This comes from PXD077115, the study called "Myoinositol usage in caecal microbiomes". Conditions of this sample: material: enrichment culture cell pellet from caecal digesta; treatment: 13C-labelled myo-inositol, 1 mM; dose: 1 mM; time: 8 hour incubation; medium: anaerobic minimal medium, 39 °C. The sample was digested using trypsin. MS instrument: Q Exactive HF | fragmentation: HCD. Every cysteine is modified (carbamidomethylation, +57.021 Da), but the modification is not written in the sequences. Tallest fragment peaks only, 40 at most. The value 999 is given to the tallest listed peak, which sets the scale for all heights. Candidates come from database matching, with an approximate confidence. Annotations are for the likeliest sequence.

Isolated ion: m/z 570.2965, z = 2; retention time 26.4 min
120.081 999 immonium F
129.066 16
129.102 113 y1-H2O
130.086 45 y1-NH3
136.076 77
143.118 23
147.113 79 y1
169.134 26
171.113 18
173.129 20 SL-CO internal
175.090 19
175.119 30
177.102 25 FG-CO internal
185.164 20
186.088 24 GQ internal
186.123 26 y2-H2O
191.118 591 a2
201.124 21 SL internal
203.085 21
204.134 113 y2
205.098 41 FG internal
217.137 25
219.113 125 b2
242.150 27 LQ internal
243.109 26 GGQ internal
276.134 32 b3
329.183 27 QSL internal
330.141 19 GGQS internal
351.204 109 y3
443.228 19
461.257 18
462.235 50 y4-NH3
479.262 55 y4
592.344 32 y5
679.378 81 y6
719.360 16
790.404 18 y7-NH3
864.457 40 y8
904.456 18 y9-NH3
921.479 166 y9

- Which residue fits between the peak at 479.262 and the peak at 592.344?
  The peaks are 113.082 apart, matching leucine or isoleucine (L/I) with residue mass 113.084.

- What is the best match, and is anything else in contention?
  AFGGQSLQFGK
Certainty: confident

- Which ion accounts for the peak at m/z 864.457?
  At m/z 864.457: y8, corresponding to the last 8 residues (GQSLQFGK), charge 1+.

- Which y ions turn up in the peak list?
  y1, y2, y3, y4, y5, y6, y8 and y9.

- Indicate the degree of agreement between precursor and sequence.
  m/z calculated: 570.2958. Resulting error: +1.2 ppm.

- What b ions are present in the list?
  b2 and b3.